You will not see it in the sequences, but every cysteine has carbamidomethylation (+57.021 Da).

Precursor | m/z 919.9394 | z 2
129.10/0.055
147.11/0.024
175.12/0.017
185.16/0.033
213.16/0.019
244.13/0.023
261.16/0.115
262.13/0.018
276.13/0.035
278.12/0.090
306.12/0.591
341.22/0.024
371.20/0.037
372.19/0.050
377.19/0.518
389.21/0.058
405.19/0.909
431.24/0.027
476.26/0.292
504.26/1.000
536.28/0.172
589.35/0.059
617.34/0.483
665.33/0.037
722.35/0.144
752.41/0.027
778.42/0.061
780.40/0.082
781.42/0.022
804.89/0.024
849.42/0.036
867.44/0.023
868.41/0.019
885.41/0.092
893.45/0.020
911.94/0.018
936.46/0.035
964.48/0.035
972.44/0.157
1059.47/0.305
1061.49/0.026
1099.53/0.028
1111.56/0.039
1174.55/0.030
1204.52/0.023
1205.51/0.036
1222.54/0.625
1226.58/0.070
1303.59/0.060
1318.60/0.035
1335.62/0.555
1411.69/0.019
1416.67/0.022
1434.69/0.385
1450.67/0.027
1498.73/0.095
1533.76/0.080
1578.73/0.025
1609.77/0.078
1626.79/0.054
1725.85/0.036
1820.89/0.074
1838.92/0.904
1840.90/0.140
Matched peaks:
147.11,y1 +K
261.16,y2 +N
389.21,y3 +Q
536.28,y4 +F
665.33,y5 +E
722.35,y6 +G
885.41,y7 +Y
972.44,y8 +S
1059.47,y9 +S
1222.54,y10 +Y
1335.62,y11 +I
1434.69,y12 +V
1533.76,y13 +V
306.12,b3 +(pyro)-QGH
405.19,b4 +V
504.26,b5 +V
617.34,b6 +I
780.40,b7 +Y
867.44,b8 +S
1174.55,b11 +SYG
1303.59,b12 +E
1450.67,b13 +F
1578.73,b14 +Q
129.10,y1-H2O
244.13,y2-NH3
371.20,y3-H2O
372.19,y3-NH3
1204.52,y10-H2O
1205.51,y10-NH3
1318.60,y11-NH3
1416.67,y12-H2O
849.42,b8-H2O
936.46,b9-H2O
1099.53,b10-H2O
278.12,a3
377.19,a4
476.26,a5
589.35,a6
752.41,a7
185.16,int. VI-CO
213.16,int. VI
276.13,int. FQ
Interpretation: (pyro)-QGHVVIYSSYGEFQNK (near certain, 99%)
Modified residues: cyclisation to pyroglutamate on the N-terminus
Chemical formula: C84H119N21O26
Observed mass: 1837.864 Da
Order taken from the database: Q1-H3

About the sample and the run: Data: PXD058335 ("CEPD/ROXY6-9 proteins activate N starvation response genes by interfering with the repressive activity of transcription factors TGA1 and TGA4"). Organism(s): Arabidopsis thaliana. The sample: strain: Col-0; material: root; treatment: biotin 150 µM, 1 h; extract: streptavidin pull-down of biotinylated proteins. Cleaved with trypsin. Note that the instrument was Q Exactive HF. Fragment m/z values are singly charged equivalents where a charge could be assigned, and as recorded otherwise.